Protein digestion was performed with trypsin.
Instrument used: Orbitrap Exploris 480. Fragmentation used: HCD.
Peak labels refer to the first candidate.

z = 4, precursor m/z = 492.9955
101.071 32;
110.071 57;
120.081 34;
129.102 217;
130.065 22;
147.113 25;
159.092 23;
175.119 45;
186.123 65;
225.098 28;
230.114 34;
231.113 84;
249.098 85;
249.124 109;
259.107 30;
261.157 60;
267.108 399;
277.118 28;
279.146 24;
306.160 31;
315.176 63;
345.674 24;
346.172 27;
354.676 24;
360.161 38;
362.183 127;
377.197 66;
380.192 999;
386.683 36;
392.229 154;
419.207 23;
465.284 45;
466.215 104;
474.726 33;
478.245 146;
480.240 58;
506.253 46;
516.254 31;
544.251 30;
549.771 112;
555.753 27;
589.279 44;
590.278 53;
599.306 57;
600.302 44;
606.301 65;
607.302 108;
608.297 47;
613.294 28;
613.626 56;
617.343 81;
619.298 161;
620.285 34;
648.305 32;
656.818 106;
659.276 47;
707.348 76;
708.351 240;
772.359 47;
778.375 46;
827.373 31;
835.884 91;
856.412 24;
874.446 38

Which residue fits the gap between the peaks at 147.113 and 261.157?
The spacing of 114.044 matches asparagine (N), whose residue mass is 114.043.

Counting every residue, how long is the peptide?
Peptide length = 17 residues.

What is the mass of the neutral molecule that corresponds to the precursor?
1967.953 Da; that is (m/z − 1.00728) times 4.

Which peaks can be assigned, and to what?
147.113	y1 +K
261.157	y2 +N
617.343	y5 +PMK
874.446	y7 +QE
506.253	y8++ +H
549.771	y9++ +S
599.306	y10++ +V
656.818	y11++ +D
778.375	y13++ +GW
835.884	y14++ +D
619.298	y16+++ +GK
772.359	b7
386.683	b7++
608.297	b16+++
129.102	y1-H2O
648.305	y11-NH3++
827.373	y14-NH3++
101.071	immonium Q
110.071	immonium H
159.092	immonium W

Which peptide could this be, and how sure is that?
LGKDGWDVSHQEPMKNK - 0.99
Probably co-isolated: EFTQTAMR, 2+, precursor 492.23. Ions: y1 175.119, b2 277.118, y2 306.160, y3 377.197, y4 478.245, y5 606.301, y6 707.348